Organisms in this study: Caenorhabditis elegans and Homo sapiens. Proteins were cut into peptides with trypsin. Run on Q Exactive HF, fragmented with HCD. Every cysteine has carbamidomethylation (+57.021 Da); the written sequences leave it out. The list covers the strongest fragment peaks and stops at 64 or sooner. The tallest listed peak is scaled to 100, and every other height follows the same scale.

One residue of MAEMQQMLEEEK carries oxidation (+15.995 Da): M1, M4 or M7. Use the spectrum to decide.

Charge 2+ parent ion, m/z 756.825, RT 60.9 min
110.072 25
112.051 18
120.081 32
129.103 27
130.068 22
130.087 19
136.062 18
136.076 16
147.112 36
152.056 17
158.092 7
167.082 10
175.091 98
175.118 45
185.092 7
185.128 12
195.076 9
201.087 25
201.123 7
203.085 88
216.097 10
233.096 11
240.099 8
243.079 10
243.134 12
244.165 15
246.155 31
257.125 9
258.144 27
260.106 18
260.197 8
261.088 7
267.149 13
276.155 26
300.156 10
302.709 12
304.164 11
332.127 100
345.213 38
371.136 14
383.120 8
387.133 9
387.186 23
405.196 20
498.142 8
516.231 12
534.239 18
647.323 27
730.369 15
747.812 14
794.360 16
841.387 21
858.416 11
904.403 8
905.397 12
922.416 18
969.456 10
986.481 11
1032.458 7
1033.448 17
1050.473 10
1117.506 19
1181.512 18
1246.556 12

y6 at 794.360, y7 at 922.416 and y8 at 1050.473 can be explained by M7 but not by M4. Ion(s) b2 at 203.085, b3 at 332.127 and y9 at 1181.512: match for M7, no match for M1. The location is M7: MAEMQQM[Oxidation]LEEEK.

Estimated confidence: confident
Labelled peaks: 147.112 [y1] | 276.155 [y2] | 405.196 [y3] | 534.239 [y4] | 647.323 [y5] | 794.360 [y6] | 922.416 [y7] | 1050.473 [y8] | 1181.512 [y9] | 203.085 [b2] | 332.127 [b3] | 129.103 [y1-H2O] | 130.087 [y1-NH3] | 258.144 [y2-H2O] | 387.186 [y3-H2O] | 516.231 [y4-H2O] | 858.416 [y7-CH4SO] | 904.403 [y7-H2O] | 905.397 [y7-NH3] | 986.481 [y8-CH4SO] | 1032.458 [y8-H2O] | 1033.448 [y8-NH3] | 1246.556 [y10-CH4SO] | 175.091 [a2] | 747.812 [prec-H2O++] | 201.087 [internal AE] | 233.096 [internal EM-CO] | 243.079 [internal EM-H2O] | 243.134 [internal LE] | 257.125 [internal QQ] | 260.106 [internal MQ] | 261.088 [internal EM]